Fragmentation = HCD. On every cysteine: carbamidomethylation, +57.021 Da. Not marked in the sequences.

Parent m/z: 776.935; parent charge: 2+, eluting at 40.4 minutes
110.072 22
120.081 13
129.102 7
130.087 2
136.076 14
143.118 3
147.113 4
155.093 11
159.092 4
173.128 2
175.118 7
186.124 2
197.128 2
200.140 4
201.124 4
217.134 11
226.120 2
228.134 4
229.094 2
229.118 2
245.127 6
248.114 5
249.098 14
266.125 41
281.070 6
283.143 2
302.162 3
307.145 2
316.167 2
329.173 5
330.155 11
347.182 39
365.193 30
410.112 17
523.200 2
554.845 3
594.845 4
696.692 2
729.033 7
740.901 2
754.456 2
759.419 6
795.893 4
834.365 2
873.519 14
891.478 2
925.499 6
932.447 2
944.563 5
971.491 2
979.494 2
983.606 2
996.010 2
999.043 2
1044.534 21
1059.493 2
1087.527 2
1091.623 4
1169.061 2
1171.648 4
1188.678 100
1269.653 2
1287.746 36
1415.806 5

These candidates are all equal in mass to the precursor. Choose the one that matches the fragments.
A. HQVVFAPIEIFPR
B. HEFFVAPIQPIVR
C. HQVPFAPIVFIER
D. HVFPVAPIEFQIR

C. Matched b and y fragment ions: 7 for A, 2 for B, 10 for C and 2 for D.

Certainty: 0.99
Peak identities: 175.12 is y1, 873.52 is y7, 944.56 is y8, 1091.62 is y9, 1188.68 is y10, 594.85 is y10^2, 1287.75 is y11, 1415.81 is y12, 266.13 is b2, 365.19 is b3, 1171.65 is y10-NH3, 248.11 is b2-H2O, 249.10 is b2-NH3, 347.18 is b3-H2O, 197.13 is int. VP, 200.14 is int. QV-CO, 217.13 is int. PF-CO, 228.13 is int. QV, 245.13 is int. PF, 316.17 is int. PFA, 110.07 is immonium H, 120.08 is immonium F